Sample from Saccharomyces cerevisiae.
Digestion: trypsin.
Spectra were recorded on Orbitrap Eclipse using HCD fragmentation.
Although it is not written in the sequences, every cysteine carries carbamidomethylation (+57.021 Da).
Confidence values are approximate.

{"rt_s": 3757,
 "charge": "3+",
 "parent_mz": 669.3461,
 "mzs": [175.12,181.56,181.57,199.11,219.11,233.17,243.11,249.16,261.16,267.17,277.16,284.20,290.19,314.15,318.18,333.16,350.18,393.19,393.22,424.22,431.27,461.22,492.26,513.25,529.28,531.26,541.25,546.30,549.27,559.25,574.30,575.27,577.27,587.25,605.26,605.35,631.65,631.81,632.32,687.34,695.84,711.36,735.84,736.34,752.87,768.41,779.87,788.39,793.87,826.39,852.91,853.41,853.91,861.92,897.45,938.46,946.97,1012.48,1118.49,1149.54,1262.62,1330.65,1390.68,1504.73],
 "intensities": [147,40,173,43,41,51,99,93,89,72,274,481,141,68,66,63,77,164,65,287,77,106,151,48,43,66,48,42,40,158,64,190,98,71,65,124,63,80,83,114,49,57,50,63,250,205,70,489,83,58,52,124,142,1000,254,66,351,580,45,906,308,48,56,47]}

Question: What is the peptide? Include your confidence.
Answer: IK(ac)FANQLHDEYLVSMR (0.99)

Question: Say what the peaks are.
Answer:
y1: 175.12
y3: 393.19
y4: 492.26
y5: 605.35
y6: 768.41
y7: 897.45
y8: 1012.48
y9: 1149.54
y9^2: 575.27
y10: 1262.62
y10^2: 631.81
y11: 1390.68
y11^2: 695.84
y12: 1504.73
y12^2: 752.87
y13^2: 788.39
y14^2: 861.92
y15^2: 946.97
y15^3: 631.65
b2: 284.20
b3: 431.27
y11-NH3^2: 687.34
y13-NH3^2: 779.87
y14-H2O^2: 852.91
y14-NH3^2: 853.41
y15-NH3^2: 938.46
b2-NH3: 267.17
FA internal: 219.11
NQ internal: 243.11
YL-CO internal: 249.16
YL internal: 277.16
K(ac)F-CO internal: 290.19
ANQ internal: 314.15
K(ac)F internal: 318.18
FAN internal: 333.16
FANQ internal: 461.22
y10^2 iso1: 632.32
y14-NH3^2 iso1: 853.91